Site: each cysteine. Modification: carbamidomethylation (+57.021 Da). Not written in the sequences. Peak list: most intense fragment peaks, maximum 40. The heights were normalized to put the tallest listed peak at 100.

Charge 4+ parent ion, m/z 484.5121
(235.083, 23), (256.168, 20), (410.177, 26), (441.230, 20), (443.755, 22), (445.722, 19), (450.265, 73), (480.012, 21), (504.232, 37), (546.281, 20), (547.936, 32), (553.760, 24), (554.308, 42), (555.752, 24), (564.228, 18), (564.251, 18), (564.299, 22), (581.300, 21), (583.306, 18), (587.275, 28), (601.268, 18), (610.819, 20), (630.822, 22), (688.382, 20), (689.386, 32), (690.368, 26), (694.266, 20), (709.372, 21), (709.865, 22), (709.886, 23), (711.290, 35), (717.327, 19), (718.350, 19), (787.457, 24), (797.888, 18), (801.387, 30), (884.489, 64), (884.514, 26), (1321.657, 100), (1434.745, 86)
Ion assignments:
m/z 450.265: y4
m/z 688.382: y6
m/z 787.457: y7
m/z 884.489: y8
m/z 1321.657: y12
m/z 441.230: y12^3+
m/z 1434.745: y13
m/z 797.888: y14^2+
m/z 709.372: y13-17^2+
m/z 480.012: parent-18^4+
Candidate: IKVCLADNHPVTHFGVK - 0.90
Mods: only the fixed ones
Molecular formula: C87H139N25O23S
Monoisotopic mass: 1934.0196 Da
Precursor error: -0.2 ppm
Intensity explained: 38%
Bond coverage: 7 of 16
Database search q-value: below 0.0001
Measured neutral mass: 1934.019 Da
Order not shown by the fragments: I1-V3, A6-H9, T12-H13, F14-K17

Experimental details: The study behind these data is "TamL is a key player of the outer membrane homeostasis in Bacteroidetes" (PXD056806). The biological source of the sample is Flavobacterium johnsoniae. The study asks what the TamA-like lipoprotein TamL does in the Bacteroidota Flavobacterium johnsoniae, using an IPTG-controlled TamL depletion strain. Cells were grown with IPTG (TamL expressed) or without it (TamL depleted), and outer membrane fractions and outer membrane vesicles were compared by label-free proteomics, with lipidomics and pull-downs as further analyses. The sample: medium: CYE medium. The proteins were cleaved with trypsin. Spectrometer: timsTOF Pro.